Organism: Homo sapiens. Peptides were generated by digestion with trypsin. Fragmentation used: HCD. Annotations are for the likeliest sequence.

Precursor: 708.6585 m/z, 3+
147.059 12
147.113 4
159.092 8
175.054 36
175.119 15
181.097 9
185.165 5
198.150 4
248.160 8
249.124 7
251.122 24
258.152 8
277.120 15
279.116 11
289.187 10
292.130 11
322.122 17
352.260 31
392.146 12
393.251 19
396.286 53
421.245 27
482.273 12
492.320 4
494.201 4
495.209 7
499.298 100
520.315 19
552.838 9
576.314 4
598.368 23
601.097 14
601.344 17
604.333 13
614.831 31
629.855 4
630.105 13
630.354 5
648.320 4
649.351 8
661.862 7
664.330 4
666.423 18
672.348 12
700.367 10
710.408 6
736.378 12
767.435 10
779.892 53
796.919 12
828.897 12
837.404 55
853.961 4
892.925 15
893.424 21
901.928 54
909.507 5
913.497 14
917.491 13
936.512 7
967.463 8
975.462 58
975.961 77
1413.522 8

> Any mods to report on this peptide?
Yes, it carries carbamylation on the N-terminus and carbamidomethylation on C9.

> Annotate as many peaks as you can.
a(1) 147.059, b(1) 175.054, y(1) 175.119, int FE-CO 249.124, int FE 277.120, b(2) 322.122, int FED 392.146, y(4)-NH3 482.273, y(4) 499.298, y(5) 598.368, y(10)(2+) 614.831, y(11)(2+) 672.348, y(12)(2+) 736.378, y(13)(2+) 779.892, y(14)-NH3(2+) 828.897, y(14)(2+) 837.404, y(15)-H2O(2+) 892.925, y(15)-H2O(2+) M+1 893.424, y(15)(2+) 901.928, y(16)(2+) 975.462, y(16)(2+) M+1 975.961, b(11) 1413.522

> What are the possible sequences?
[+43.0058]-MFEDSQDSC[+57.0215]RNLVPVQR (almost certain, 99%)

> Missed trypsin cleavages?
1 found, after R10.